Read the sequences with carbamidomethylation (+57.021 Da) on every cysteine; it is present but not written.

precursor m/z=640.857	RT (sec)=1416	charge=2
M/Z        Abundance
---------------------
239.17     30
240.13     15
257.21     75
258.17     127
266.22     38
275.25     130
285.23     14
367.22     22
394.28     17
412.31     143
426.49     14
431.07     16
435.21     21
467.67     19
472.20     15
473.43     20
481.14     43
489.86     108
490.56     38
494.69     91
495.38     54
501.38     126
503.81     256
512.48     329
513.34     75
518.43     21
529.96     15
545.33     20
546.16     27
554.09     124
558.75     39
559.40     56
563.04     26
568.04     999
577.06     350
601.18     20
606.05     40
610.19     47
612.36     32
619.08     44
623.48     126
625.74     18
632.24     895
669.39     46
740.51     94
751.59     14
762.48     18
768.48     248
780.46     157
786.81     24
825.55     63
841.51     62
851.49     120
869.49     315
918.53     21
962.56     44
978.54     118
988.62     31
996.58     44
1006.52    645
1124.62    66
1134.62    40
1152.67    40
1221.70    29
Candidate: RKSEPAVTHQK
Match confidence: 99%
Mods: none
Theoretical neutral mass: 1279.6997 Da
Share of listed intensity explained: 74%
Bond coverage: 8 of 10
Order not shown by the fragments: S3-E4, P5-A6
Fragment annotation: 258.17 is y2-NH3, 275.25 is y2, 285.23 is b2, 394.28 is y3-H2O, 412.31 is y3, 489.86 is y9-H2O++, 495.38 is y4-H2O, 501.38 is b4, 503.81 is b9++, 513.34 is y4, 554.09 is y10-H2O++, 563.04 is y10++, 568.04 is b10++, 612.36 is y5, 632.24 is prec-H2O++, 669.39 is b6, 740.51 is a7, 762.48 is y7-H2O, 768.48 is b7, 780.46 is y7, 841.51 is a8, 851.49 is b8-H2O, 869.49 is b8, 978.54 is y9-H2O, 988.62 is b9-H2O, 996.58 is y9, 1006.52 is b9, 1124.62 is y10, 1134.62 is b10

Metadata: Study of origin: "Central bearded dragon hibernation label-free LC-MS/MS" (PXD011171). Biological source: Pogona vitticeps. Digestion: trypsin. Analysis was carried out on Orbitrap Fusion Lumos. Low-resolution MS/MS; allow 0.5 m/z on fragment masses.